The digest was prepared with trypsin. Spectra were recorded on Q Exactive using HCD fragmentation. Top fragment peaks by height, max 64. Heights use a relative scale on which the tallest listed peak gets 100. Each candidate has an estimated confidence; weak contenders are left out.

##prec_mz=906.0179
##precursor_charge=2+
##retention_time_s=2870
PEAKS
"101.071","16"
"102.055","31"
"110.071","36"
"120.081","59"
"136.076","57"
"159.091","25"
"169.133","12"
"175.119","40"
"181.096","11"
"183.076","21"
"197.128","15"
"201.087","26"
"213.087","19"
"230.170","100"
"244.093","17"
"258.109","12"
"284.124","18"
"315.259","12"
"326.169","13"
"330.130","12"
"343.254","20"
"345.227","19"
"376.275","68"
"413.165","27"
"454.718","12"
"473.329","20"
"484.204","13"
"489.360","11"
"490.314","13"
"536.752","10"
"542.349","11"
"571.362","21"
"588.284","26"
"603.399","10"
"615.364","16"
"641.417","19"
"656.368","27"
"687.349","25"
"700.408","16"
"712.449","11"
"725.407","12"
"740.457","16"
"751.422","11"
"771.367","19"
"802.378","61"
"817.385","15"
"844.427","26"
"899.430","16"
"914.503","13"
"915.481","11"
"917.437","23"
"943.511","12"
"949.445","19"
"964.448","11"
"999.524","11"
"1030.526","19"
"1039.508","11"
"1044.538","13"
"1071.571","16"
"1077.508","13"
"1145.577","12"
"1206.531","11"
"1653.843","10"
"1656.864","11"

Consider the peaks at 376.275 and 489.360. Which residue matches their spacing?
Subtraction gives 113.085, which matches the residue mass of leucine or isoleucine (L/I) (113.084).

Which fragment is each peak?
102.055 Imm-E, 110.071 Imm-H, 230.170 intact tag, 315.259 a(1), 343.254 b(1), 376.275 y(1), 489.360 y(2), 571.362 b(3), 603.399 y(3), 700.408 b(4), 740.457 y(4), 1071.571 b(7)

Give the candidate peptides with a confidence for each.
(tmt)-ILDEIEEHNIK(tmt), probability 0.99

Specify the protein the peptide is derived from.
Septin-2 (SEPTIN2, Q15019), residues 199 to 209.

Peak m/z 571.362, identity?
The ion b(3) accounts for m/z 571.362: the first 3 residues (ILD), charge 1+.